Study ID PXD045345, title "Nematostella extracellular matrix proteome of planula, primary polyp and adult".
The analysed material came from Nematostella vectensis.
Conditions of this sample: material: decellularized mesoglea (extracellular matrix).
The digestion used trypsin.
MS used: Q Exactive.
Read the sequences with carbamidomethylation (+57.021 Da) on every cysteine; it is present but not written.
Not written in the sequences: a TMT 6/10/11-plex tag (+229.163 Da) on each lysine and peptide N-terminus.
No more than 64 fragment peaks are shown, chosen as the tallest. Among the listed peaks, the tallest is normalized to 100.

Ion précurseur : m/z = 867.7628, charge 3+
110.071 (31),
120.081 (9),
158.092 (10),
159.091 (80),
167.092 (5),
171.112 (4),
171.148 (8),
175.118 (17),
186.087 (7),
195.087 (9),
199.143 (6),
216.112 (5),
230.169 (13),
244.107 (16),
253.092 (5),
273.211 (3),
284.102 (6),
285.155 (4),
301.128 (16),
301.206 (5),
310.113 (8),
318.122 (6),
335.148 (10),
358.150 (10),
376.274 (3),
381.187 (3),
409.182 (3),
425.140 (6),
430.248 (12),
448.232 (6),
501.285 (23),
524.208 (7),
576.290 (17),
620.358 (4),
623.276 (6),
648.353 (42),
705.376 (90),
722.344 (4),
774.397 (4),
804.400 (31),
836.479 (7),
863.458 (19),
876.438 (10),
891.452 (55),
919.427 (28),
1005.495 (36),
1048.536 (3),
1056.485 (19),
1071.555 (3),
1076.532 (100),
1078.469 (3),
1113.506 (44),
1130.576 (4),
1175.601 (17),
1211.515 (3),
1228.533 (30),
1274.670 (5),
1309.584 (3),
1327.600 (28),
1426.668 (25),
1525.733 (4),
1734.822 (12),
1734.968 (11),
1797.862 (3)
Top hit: AEAFGWNAVVVDGHDVEQICR
Conf.: high
Modifications: only the fixed ones
Chemical formula: C111[13C]4H174N31[15N]O35S
Calculated monoisotopic mass: 2600.2645 Da
Intensity explained: 92%
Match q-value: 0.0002
Species: Nematostella vectensis
Stretches of unproven order: V16-E17
Explained peaks:
* 110.071 = immonium H
* 120.081 = immonium F
* 158.092 = y(1)-NH3
* 159.091 = immonium W
* 167.092 = internal GH-CO
* 171.112 = internal AV
* 171.148 = internal VV-CO
* 175.118 = y(1)
* 186.087 = internal NA
* 195.087 = internal GH
* 199.143 = internal VV
* 216.112 = internal GW-CO
* 230.169 = whole tag
* 244.107 = internal GW
* 253.092 = internal HD
* 273.211 = a(1)
* 285.155 = internal NAV
* 301.128 = internal WN
* 301.206 = b(1)
* 310.113 = internal DGH
* 318.122 = y(2)-NH3
* 335.148 = y(2)
* 358.150 = internal GWN
* 409.182 = internal VDGH
* 425.140 = internal DGHD
* 430.248 = b(2)
* 448.232 = y(3)
* 501.285 = b(3)
* 576.290 = y(4)
* 620.358 = a(4)
* 648.353 = b(4)
* 705.376 = b(5)
* 804.400 = y(6)
* 863.458 = a(6)
* 891.452 = b(6)
* 919.427 = y(7)
* 1005.495 = b(7)
* 1048.536 = a(8)
* 1056.485 = y(8)
* 1076.532 = b(8)
* 1113.506 = y(9)
* 1175.601 = b(9)
* 1211.515 = y(10)-NH3
* 1228.533 = y(10)
* 1274.670 = b(10)
* 1309.584 = y(11)-H2O
* 1327.600 = y(11)
* 1426.668 = y(12)
* 1525.733 = y(13)
* 1797.862 = b(15)